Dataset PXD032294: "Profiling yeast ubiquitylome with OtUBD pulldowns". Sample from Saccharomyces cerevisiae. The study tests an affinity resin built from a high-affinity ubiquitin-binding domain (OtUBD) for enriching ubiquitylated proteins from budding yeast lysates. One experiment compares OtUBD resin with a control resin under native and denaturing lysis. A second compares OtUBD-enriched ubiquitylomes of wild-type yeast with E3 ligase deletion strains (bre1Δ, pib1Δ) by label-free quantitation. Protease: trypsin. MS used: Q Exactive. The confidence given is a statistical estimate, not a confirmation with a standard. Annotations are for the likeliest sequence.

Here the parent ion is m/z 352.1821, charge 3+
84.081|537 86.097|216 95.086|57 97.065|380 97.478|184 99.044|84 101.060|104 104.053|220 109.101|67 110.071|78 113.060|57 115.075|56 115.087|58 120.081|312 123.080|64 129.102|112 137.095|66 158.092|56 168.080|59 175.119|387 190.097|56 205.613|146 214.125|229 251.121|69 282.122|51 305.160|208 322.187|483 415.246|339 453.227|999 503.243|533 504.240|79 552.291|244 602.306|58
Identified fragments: y1+ (175.119), y2+ (322.187), y3+ (453.227), y4+ (552.291), b4+ (503.243), b5+ (602.306), y1-NH3+ (158.092), y2-NH3+ (305.160), imm K-NH3 (84.081), imm M (104.053), imm F (120.081)
Top hit: KGWMVMFR, high, 99%
Calculated mass: 1053.5252 Da; Error: -0.7 ppm; Explained intensity: 61%; Backbone bonds with an ion: 4 of 7; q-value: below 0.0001; Source protein: Postreplication repair E3 ubiquitin-protein ligase RAD18 (RAD18, P10862); Position in protein: 385-392; Species: Saccharomyces cerevisiae; Measured neutral mass: 1053.524 Da; Residues the ladder does not order: K1-M4